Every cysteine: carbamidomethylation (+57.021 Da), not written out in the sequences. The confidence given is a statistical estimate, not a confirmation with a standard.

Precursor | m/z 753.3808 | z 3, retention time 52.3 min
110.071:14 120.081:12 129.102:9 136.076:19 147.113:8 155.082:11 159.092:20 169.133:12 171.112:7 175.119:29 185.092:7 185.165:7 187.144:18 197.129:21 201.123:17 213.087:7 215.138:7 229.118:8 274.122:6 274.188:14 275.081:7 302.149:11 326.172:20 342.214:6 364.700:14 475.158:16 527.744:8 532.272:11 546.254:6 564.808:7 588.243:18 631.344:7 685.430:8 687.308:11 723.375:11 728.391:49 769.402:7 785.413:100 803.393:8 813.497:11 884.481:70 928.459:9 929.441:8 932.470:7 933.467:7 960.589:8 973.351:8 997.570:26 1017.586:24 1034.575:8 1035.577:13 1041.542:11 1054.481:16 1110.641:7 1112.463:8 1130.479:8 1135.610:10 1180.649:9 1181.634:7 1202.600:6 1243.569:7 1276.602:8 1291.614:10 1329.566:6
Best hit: GGCEAIVDTGTSLIVGPVEEVR (0.99)
Calculated monoisotopic mass: 2257.1260 Da | Precursor mass error: -2.4 ppm | Bonds covered: 13 of 21 | Measured neutral mass: 2257.121 Da
Peak assignments: 785.413: y7 | 884.481: y8 | 728.391: y6 | 175.119: y1 | 997.570: y9 | 197.129: int(PV) | 326.172: int(PVE) | 588.243: b6 | 201.123: int(SL) | 475.158: b5 | 274.188: y2 | 364.700: y6++ | 169.133: int(PV-CO) | 155.082: int(GP) | 532.272: y4 | 687.308: b7 | 1180.649: y11-NH3 | 229.118: int(VE) | 1130.479: b12-H2O | 631.344: y5 | 1110.641: y10 | 275.081: b3 | 1243.569: b13-H2O

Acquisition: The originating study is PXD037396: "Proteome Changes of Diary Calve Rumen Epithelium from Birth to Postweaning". The specimen is from Bos taurus. Conditions of this sample: strain: Holstein; material: rumen epithelium. The digestion used trypsin. Fragmentation: HCD; instrument: Q Exactive HF.